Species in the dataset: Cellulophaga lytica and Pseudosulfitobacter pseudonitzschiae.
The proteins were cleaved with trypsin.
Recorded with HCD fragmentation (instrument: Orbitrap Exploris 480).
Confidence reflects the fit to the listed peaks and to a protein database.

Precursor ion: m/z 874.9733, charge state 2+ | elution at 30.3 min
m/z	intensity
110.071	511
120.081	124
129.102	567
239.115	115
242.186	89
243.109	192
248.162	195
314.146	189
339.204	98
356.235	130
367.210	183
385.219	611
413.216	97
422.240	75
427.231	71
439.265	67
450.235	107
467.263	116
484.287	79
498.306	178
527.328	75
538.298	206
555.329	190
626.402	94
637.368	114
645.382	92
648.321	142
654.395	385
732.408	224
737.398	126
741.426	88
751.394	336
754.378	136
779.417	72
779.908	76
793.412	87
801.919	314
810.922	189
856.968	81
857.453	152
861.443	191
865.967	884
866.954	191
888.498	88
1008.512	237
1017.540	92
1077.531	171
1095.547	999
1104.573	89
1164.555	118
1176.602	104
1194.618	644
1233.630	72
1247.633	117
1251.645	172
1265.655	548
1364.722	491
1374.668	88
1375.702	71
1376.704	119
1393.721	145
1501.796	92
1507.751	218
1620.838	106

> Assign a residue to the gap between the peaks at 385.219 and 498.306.
That is a gap of 113.087, so it matches leucine or isoleucine (L/I) (residue mass 113.084).

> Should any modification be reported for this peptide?
None to report.

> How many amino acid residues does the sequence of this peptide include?
The peptide is 15 residues long.

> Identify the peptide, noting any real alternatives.
KLNQAVSFESFLHTK - high

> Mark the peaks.
110.071 = Imm-H; 120.081 = Imm-F; 129.102 = y1-H2O; 239.115 = internal HT; 242.186 = b2; 243.109 = internal NQ; 248.162 = y2; 314.146 = internal NQA; 339.204 = b3-NH3; 356.235 = b3; 367.210 = y3-H2O; 385.219 = y3; 413.216 = internal NQAV; 427.231 = internal LNQA; 467.263 = b4-NH3; 484.287 = b4; 498.306 = y4; 527.328 = a5; 538.298 = b5-NH3; 555.329 = b5; 626.402 = a6; 637.368 = b6-NH3; 645.382 = y5; 654.395 = b6; 732.408 = y6; 741.426 = b7; 751.394 = b13^2+; 754.378 = y13^2+; 793.412 = b14-NH3^2+; 801.919 = b14^2+; 810.922 = y14^2+; 861.443 = y7; 865.967 = p-H2O^2+; 888.498 = b8; 1008.512 = y8; 1017.540 = b9; 1077.531 = y9-H2O; 1095.547 = y9; 1104.573 = b10; 1176.602 = y10-H2O; 1194.618 = y10; 1233.630 = b11-H2O; 1247.633 = y11-H2O; 1251.645 = b11; 1265.655 = y11; 1364.722 = b12; 1375.702 = y12-H2O; 1376.704 = y12-NH3; 1393.721 = y12; 1501.796 = b13; 1507.751 = y13; 1620.838 = y14

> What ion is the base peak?
m/z 1095.547 is y9: the last 9 residues (SFESFLHTK), charge 1+.

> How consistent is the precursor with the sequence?
+3.6 ppm, based on a calculated m/z of 874.9701.